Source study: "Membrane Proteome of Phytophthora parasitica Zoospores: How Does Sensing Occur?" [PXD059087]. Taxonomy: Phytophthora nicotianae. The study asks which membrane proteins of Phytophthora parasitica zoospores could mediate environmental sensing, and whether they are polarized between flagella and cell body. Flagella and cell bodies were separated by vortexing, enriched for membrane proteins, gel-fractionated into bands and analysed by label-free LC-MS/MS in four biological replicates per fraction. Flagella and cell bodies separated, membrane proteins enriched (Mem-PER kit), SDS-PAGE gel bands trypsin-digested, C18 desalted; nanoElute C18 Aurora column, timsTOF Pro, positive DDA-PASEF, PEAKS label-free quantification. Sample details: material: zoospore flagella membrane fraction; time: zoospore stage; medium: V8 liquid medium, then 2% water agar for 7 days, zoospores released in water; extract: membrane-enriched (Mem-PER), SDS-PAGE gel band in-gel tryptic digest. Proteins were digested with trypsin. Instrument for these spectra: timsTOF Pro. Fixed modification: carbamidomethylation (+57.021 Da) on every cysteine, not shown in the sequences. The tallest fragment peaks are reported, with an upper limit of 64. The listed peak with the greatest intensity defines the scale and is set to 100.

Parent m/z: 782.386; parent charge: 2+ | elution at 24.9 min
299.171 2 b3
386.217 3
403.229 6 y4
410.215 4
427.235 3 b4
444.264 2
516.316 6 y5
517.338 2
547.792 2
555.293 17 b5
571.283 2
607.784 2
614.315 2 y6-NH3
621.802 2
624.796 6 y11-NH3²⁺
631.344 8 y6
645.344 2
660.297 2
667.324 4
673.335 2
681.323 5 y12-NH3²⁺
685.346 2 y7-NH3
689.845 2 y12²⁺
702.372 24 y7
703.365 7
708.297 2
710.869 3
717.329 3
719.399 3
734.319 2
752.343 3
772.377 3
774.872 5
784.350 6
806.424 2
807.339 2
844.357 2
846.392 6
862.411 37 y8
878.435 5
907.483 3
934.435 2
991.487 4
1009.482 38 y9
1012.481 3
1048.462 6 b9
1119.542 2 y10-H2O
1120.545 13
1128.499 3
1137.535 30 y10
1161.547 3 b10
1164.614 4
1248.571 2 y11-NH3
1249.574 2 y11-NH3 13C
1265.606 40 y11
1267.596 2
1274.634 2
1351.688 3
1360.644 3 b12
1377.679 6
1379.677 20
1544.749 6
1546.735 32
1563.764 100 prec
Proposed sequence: ANIQQFCADIQAGK (99%)
PTMs: only the fixed ones
Backbone bonds with an ion: 10 of 13
Species: Phytophthora nicotianae